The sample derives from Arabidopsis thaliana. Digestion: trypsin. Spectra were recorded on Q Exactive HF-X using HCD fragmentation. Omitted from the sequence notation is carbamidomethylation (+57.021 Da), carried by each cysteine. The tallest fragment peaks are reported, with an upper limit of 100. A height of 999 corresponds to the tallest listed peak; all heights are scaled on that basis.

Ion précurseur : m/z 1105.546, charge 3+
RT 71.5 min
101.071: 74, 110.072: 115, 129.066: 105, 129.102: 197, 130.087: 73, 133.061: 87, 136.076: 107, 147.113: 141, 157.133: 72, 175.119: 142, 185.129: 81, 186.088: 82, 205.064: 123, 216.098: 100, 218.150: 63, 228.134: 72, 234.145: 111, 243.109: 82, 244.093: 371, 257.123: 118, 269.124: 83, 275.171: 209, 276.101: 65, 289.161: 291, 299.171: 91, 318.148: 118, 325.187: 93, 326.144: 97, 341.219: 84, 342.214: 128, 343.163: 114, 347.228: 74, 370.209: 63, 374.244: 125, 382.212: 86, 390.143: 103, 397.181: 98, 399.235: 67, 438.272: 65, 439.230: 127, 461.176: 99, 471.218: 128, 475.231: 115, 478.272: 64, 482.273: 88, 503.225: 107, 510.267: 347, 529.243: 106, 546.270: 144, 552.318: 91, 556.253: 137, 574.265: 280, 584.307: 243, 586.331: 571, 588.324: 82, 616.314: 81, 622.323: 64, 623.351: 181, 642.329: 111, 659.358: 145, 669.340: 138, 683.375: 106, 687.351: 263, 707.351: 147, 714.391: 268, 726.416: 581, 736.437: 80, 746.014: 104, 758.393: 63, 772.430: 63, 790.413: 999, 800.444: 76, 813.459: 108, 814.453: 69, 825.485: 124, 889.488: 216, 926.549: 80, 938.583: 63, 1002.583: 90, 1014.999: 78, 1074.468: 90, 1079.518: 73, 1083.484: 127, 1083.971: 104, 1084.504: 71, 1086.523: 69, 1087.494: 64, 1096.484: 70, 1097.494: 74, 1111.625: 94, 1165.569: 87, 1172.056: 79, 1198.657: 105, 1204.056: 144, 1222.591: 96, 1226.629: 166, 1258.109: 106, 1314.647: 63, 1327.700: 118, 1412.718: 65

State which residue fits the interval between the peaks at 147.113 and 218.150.
Peak-to-peak difference 71.037; matches alanine (A), residue mass 71.037.

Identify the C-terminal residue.
It is lysine (K).

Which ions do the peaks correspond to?
147.11 y1, 218.15 y2, 275.17 y3, 374.24 y4, 622.32 y6, 790.41 y8, 889.49 y9, 1412.72 y14, 1015.00 y20++, 1079.52 y21++, 1165.57 y23++, 1222.59 y24++, 1258.11 y25++, 1314.65 y26++, 185.13 b2, 299.17 b4, 370.21 b5, 574.27 b7, 687.35 b8, 129.10 y1-H2O, 130.09 y1-NH3, 726.42 y8-CH4SO, 825.49 y9-CH4SO, 510.27 b7-CH4SO, 556.25 b7-H2O, 623.35 b8-CH4SO, 669.34 b8-H2O, 736.44 b9-CH4SO, 157.13 a2, 342.21 a5, 546.27 a7, 659.36 a8, 186.09 AGG internal, 228.13 VGA internal, 243.11 GGAG internal, 257.12 AGGA internal, 276.10 AGM[Oxidation] internal, 318.15 GM[Oxidation]I internal, 110.07 Imm-H

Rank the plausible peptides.
LAGGAGM[Oxidation]ILANTAESGEELTADSHLVPATM[Oxidation]VGAK 99%